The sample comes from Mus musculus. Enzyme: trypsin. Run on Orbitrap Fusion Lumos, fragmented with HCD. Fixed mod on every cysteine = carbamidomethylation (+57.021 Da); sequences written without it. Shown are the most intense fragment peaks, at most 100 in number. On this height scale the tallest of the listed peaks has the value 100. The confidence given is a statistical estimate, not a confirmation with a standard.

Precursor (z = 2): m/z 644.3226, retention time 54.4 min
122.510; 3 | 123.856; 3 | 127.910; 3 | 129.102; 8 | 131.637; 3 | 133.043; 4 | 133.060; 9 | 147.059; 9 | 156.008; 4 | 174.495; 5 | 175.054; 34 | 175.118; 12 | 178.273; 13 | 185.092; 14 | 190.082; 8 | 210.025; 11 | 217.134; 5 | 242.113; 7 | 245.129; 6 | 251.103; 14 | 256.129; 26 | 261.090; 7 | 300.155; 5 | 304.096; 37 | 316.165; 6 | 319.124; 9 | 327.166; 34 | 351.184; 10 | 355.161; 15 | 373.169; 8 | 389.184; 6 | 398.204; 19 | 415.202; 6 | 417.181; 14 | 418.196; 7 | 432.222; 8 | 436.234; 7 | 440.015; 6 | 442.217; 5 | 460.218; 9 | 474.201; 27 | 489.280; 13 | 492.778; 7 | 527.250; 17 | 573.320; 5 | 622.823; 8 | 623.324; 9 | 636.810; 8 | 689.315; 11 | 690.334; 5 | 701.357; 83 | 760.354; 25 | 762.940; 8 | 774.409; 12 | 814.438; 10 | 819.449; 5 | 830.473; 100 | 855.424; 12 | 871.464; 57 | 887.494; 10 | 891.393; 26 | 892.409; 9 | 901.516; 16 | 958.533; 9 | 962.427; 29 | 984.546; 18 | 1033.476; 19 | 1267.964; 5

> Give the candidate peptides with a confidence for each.
(+43.01)-MEIGLPDEKGR (prob. 0.90)

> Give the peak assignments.
701.357 = y6, 871.464 = y8, 304.096 = b2, 175.054 = b1, 474.201 = b4, 984.546 = y9, 527.250 = internal PDEKG, 417.181 = b3, 489.280 = y4, 175.118 = y1, 351.184 = y6(2+), 814.438 = y7, 147.059 = a1, 492.778 = y9(2+), 436.234 = y8(2+), 389.184 = a3, 300.155 = internal EIG

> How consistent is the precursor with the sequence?
m/z calculated: 644.3217. Resulting error: +1.4 ppm.

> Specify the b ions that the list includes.
b1, b2, b3 and b4.

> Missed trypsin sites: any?
The enzyme failed to cut after K9, giving a count of 1.

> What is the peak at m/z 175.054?
m/z: 175.054 | Ion: b1 | Description: the first residue (M), charge 1+